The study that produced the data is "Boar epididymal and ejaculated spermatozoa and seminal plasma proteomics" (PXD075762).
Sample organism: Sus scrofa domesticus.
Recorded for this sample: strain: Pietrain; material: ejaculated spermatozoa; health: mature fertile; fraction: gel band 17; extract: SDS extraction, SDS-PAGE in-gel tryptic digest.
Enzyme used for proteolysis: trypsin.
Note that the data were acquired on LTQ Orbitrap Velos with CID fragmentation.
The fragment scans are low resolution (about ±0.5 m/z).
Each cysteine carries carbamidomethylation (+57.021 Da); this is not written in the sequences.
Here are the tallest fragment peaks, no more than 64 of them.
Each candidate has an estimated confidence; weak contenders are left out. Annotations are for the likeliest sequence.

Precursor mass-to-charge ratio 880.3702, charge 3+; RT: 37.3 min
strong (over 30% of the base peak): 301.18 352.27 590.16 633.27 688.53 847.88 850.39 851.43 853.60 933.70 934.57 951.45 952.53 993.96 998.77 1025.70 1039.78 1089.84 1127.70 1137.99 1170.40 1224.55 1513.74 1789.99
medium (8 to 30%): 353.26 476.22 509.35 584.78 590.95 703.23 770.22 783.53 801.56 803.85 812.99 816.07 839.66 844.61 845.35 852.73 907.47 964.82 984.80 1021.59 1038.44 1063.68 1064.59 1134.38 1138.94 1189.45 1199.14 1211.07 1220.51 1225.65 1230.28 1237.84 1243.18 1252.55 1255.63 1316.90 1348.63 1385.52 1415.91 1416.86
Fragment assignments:
688.53 y6
851.43 y7
998.77 y8
1127.70 y9
1255.63 y10
1415.91 y11
801.56 y12^2
845.35 y13^2
1789.99 y14
1025.70 y16^2
1089.84 y17^2
1170.40 y18^2
301.18 b2
590.16 b4
850.39 b6
951.45 b7
476.22 b7^2
1038.44 b8
1224.55 b9
1134.38 b17^2
1189.45 b18-18^2
1225.65 b9 iso1
Peptide call: HYCEPYTSWCQEM[Oxidation]YSQTKPK
Confidence: 0.99
Modifications: oxidation on M13
Elemental formula: C115H163N29O37S3
Backbone bonds with an ion: 13 of 19
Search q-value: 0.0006
Measured neutral mass: 2638.089 Da